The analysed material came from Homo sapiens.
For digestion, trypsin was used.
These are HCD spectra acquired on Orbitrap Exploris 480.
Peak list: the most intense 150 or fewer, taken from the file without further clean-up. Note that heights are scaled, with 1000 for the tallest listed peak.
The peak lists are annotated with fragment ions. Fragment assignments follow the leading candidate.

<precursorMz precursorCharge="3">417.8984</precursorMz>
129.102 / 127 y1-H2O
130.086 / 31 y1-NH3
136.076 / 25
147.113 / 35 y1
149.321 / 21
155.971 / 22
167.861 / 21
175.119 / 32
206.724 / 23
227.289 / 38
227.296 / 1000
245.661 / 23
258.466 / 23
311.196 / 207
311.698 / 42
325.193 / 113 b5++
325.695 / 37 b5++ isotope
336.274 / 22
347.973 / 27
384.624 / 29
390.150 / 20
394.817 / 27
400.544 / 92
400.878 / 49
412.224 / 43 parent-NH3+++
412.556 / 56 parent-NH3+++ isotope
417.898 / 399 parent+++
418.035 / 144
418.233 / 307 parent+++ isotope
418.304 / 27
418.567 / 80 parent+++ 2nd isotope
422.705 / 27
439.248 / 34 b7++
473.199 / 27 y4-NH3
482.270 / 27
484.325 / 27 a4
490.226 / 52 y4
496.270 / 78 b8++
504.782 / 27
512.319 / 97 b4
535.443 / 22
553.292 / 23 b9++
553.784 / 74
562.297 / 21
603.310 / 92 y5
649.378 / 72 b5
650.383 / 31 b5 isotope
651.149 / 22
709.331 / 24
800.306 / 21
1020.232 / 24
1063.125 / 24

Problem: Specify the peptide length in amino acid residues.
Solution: It contains 10 residues.

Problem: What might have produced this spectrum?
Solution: LRELHLDNNK (confidence 0.99)